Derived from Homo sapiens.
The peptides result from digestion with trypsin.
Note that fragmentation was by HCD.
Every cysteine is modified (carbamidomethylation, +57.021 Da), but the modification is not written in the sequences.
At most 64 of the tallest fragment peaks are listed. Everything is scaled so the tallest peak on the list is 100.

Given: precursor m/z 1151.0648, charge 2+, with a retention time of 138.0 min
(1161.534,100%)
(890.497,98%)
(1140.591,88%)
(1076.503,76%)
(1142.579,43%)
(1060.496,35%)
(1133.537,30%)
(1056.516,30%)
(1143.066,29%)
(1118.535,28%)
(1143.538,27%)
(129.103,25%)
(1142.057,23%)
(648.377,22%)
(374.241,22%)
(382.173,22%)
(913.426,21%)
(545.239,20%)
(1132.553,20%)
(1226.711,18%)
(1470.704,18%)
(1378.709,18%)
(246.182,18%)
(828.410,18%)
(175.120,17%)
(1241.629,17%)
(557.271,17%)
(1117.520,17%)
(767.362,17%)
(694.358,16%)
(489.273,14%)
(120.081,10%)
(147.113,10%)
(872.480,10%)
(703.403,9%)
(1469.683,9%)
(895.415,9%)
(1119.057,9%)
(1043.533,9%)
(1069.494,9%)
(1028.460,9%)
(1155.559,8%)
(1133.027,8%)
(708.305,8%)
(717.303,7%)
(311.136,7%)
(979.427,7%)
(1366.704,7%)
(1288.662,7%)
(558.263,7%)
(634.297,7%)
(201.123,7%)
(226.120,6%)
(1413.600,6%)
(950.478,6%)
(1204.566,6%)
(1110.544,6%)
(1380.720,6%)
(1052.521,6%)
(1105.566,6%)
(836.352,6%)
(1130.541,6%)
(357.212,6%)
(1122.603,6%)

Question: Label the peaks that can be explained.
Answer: y1 (147.113), y2 (246.182), y3 (374.241), y4 (489.273), y6 (703.403), y10 (1043.533), y11 (1140.591), y12 (1241.629), b5 (557.271), b6 (717.303), b8 (913.426), b9 (1060.496), b10 (1161.534), b14 (1469.683), b19^2 (1028.460), y1-18 (129.103), y3-17 (357.212), b8-18 (895.415), b10-18 (1143.538), b20-17^2 (1069.494), precursor-18^2 (1142.057), imm F (120.081)

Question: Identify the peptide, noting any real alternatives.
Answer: AAREECPVFTPPGGETLDQVK
P(correct): 0.99

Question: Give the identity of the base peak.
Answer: That's b10 at m/z 1161.534, in other words the first 10 residues (AAREECPVFT), charge 1+.

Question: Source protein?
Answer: Fructose-2,6-bisphosphatase TIGAR (TIGAR, Q9NQ88), residues 109 to 129.